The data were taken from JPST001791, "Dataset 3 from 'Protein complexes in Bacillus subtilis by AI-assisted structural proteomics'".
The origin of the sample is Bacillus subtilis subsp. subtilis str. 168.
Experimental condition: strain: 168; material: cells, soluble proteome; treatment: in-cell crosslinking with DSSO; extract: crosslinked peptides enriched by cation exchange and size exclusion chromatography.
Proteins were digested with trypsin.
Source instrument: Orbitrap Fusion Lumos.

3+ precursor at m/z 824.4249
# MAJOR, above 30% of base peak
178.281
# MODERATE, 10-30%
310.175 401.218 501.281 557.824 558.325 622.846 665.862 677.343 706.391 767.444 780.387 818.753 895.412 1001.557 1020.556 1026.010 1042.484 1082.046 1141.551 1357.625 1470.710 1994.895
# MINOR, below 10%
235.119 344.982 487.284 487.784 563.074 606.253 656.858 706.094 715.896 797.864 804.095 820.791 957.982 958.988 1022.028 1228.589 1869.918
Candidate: (-17.03)-QFGIKPIPHIESVFDGGENIYK (confidence 0.99)
Modified residues: cyclisation to pyroglutamate on the N-terminus
Calculated monoisotopic mass: 2470.2533 Da
Precursor mass error: -0.2 ppm
Intensity explained: 49%
Backbone bonds with an ion: 11 of 21
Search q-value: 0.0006
Protein match: 5-amino-6-(5-phospho-D-ribitylamino)uracil phosphatase YwtE (ywtE, P96741)
Location: 146-167
Species: Bacillus subtilis
Precursor neutral mass: 2470.253 Da
Matched peaks:
mz,ion
501.281,b9^2+
1357.625,y12
1042.484,y9
767.444,b7
818.753,p-17^3+
665.862,b12^2+
895.412,y8
558.325,b10^2+ isotope
780.387,y7
1141.551,y10
557.824,b10^2+
706.391,b13-18^2+
1001.557,b9
1470.710,y13
310.175,y2
1022.028,y18^2+
958.988,b18-18^2+
656.858,b12-18^2+
957.982,y17^2+
1228.589,y11
235.119,int(PH)